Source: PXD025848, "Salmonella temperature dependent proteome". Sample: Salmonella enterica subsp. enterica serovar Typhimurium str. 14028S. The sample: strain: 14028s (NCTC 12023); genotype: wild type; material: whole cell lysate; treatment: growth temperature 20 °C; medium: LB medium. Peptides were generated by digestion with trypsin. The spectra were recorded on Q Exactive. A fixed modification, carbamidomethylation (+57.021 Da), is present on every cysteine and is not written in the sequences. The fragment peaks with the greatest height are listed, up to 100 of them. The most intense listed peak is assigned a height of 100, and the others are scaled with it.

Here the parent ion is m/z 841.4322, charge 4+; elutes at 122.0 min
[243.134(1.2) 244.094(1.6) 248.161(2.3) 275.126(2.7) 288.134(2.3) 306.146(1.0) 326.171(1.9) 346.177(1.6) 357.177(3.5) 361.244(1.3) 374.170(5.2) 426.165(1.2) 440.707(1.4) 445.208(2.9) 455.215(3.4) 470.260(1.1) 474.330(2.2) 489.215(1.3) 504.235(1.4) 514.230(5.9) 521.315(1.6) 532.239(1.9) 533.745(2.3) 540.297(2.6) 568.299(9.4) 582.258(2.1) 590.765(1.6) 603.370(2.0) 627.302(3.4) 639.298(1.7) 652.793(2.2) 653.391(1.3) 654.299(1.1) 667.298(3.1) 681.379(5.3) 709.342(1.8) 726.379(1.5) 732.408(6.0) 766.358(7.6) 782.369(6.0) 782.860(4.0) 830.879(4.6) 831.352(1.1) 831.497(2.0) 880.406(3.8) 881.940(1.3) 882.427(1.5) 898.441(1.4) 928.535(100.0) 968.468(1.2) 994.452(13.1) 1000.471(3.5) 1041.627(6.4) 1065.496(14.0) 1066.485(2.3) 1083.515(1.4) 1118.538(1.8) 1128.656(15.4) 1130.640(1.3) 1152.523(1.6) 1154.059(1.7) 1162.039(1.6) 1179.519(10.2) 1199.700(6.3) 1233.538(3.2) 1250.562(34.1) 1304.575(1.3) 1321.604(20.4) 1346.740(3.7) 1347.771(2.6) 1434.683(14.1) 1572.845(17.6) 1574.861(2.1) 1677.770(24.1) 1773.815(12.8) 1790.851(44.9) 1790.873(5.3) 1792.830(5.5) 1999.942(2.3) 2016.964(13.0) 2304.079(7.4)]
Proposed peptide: HHQTYVNNANAALENLPEFASLPVEELITK
Assignment confidence: confident, 99%
Modified residues: none; Molecular formula: C150H232N40O48; Share of listed intensity explained: 88%; Bond coverage: 25 of 29; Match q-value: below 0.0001; Precursor neutral mass: 3361.700 Da; Order not shown by the fragments: Q3-T4, P17-E18, T29-K30
Interpreted peaks: int LE 243.13, int EN 244.09, y2 248.16, b2 275.13, int FAS-H2O 288.13, int FAS 306.15, int PVE 326.17, int LEN 357.18, y3 361.24, int PEF 374.17, b7^2 440.71, int PEFA 445.21, int PVEE 455.22, int LENL 470.26, y4 474.33, b8-NH3^2 489.22, b4 504.24, y9^2 521.32, int PEFAS 532.24, int PVEEL 568.30, y5 603.37, a5 639.30, b12-NH3^2 652.79, b5 667.30, int PVEELI 681.38, b13-NH3^2 709.34, y6 732.41, b6 766.36, b14^2 782.37, b15-NH3^2 830.88, y7 831.50, b7 880.41, y8 928.54, b8 994.45, b18-NH3^2 1000.47, y9 1041.63, b9 1065.50, y10 1128.66, b21-H2O^2 1152.52, b10 1179.52, y11 1199.70, b11-NH3 1233.54, b11 1250.56, b12-NH3 1304.58, b12 1321.60, y12 1346.74, b13 1434.68, y14 1572.85, b15 1677.77, b16-NH3 1773.82, b16 1790.85, b18-NH3 1999.94, b18 2016.96, b21-H2O 2304.08